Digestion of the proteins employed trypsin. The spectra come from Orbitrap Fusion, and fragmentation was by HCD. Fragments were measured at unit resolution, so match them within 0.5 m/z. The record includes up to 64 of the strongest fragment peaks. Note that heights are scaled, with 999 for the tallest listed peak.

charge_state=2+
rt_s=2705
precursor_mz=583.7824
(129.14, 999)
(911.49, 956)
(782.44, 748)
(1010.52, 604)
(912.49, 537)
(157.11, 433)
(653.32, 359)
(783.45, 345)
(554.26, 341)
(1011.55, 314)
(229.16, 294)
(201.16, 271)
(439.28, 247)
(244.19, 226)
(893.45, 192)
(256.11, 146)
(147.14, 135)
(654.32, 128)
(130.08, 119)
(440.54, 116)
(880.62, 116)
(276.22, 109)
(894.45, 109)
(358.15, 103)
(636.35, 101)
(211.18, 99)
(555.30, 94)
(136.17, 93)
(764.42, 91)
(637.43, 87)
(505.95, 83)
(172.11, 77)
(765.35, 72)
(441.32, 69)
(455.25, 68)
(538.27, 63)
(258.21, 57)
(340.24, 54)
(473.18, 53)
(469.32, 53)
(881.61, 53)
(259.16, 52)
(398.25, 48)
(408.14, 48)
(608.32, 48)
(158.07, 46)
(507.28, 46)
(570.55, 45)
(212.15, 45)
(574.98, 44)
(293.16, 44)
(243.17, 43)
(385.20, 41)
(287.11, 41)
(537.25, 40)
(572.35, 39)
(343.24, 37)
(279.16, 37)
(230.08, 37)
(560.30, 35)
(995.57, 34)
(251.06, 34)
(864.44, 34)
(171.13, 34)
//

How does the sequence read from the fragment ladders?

Taking the precursor at m/z 583.7824 with its charge of 2+, we get a neutral mass of 1165.550 Da.

y ladder as read from the C-terminus, with water plus a proton (19.018) as the base:
y1 147.14: +128.12 = K/Q
y2 276.22: +129.08 = E
y3 439.28: +163.06 = Y
y4 554.26: +114.98 = D
y5 653.32: +99.06 = V
y6 782.44: +129.12 = E
y7 911.49: +129.05 = E
y8 1010.52: +99.03 = V
How far from the last y ion to MH+? 156.04 = perhaps R, or G + V (order unknown)

b series, read from the N-terminus, starting from a proton (1.007):
b? 157.11: +156.10 = perhaps R, or G + V (order unknown)
b? 256.11: +99.00 = V
b? 385.20: +129.09 = E

So far the sequence reads <156.10>VEEVDYE(K/Q), with masses in place of the unread parts.

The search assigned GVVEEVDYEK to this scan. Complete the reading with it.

156.10 Da is GV, whose residues add up to 156.090.
Calculated mass 1165.550 Da; observed 1165.550 Da.

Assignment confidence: 99%
Peak identities:
| m/z | ion |
|---|---|
| 147.14 | y1 |
| 276.22 | y2 |
| 439.28 | y3 |
| 554.26 | y4 |
| 653.32 | y5 |
| 782.44 | y6 |
| 911.49 | y7 |
| 1010.52 | y8 |
| 505.95 | y8^2 |
| 157.11 | b2 |
| 256.11 | b3 |
| 385.20 | b4 |
| 258.21 | y2-H2O |
| 537.25 | y4-NH3 |
| 636.35 | y5-NH3 |
| 764.42 | y6-H2O |
| 893.45 | y7-H2O |
| 129.14 | a2 |
| 574.98 | precursor-H2O^2 |
| 136.17 | imm Y |
| 555.30 | y4 isotope |
| 654.32 | y5 isotope |
| 783.45 | y6 isotope |
| 912.49 | y7 isotope |
| 1011.55 | y8 isotope |